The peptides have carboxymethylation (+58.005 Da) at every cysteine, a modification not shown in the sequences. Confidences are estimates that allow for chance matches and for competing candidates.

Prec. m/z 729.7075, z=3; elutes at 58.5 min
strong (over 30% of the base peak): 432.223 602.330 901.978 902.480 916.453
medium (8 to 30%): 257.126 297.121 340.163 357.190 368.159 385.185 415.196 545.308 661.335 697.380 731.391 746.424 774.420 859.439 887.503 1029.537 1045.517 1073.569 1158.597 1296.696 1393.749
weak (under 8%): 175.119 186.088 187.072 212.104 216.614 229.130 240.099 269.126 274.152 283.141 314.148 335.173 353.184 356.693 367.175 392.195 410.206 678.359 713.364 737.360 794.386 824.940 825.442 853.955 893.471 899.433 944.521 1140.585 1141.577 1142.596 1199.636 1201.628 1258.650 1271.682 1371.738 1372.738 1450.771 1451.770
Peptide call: GAQGAPGPTGPPGLIGEQGIP[Oxidation]GSR [moderate, 65%] / something unlisted [very weak, 35%]
Fragment matches: 175.119 y1+ | 186.088 internal-QG | 187.072 internal-GE | 216.614 y4++ | 229.130 a3+ | 240.099 b3-NH3+ | 257.126 b3+ | 283.141 internal-GAPG | 297.121 b4-NH3+ | 314.148 b4+ | 353.184 internal-PGPT | 356.693 y7-H2O++ | 357.190 a5+ | 367.175 b5-H2O+ | 368.159 b5-NH3+ | 385.185 b5+ | 410.206 internal-PGPTG | 415.196 y4-NH3+ | 432.223 y4+ | 545.308 y5+ | 602.330 y6+ | 697.380 y14++ | 713.364 y7-NH3+ | 737.360 b9+ | 794.386 b10+ | 824.940 y17++ | 825.442 y17++ isotope | 859.439 y8+ | 893.471 y19-NH3++ | 899.433 y9-NH3+ | 901.978 y19++ | 902.480 y19++ isotope | 916.453 y9+ | 1029.537 y10+ | 1045.517 b13+ | 1140.585 b14-H2O+ | 1141.577 b14-NH3+ | 1158.597 b14+ | 1199.636 y12+ | 1271.682 b15+ | 1296.696 y13+ | 1393.749 y14+ | 1450.771 y15+ | 1451.770 y15+ isotope

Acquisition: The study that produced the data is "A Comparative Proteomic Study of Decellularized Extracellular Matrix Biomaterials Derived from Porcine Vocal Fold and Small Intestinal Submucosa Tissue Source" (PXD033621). The sample was taken from Sus scrofa. Proteolysis: trypsin. The instrument was Orbitrap Fusion.